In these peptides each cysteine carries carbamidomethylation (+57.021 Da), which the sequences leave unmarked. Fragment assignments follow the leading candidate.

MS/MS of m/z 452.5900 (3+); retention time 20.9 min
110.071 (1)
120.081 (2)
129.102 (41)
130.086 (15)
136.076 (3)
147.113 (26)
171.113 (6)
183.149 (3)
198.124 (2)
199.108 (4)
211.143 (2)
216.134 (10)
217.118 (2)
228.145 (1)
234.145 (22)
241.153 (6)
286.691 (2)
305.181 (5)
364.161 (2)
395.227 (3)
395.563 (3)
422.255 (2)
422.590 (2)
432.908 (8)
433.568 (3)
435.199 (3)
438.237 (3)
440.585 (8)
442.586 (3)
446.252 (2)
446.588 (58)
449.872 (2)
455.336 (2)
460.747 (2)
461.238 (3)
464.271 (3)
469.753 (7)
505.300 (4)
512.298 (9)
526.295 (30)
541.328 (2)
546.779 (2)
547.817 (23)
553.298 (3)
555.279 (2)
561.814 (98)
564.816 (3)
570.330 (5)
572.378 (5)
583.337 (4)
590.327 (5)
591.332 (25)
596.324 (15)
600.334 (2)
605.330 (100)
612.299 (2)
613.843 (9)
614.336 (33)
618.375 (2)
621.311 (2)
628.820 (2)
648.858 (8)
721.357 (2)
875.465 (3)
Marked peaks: 147.113 = y1 | 234.145 = y2 | 305.181 = y3 | 505.300 = y5 | 875.465 = y8 | 438.237 = y8^2 | 564.816 = y10^2 | 600.334 = y11^2 | 228.145 = b2 | 241.153 = b4^2 | 469.753 = b8^2 | 526.295 = b9^2 | 561.814 = b10^2 | 605.330 = b11^2 | 129.102 = y1-H2O | 130.086 = y1-NH3 | 216.134 = y2-H2O | 217.118 = y2-NH3 | 591.332 = y11-H2O^2 | 464.271 = b4-NH3 | 721.357 = b6-NH3 | 460.747 = b8-H2O^2 | 461.238 = b8-NH3^2 | 553.298 = b10-NH3^2 | 596.324 = b11-H2O^2 | 446.588 = parent-H2O^3
First choice: RAPRPCLSLASK
Posterior probability: 99%
Precursor error: -1.6 ppm

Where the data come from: Recorded for this sample: run type: standard. The data were collected using HCD fragmentation. The sample consists of synthetic peptides.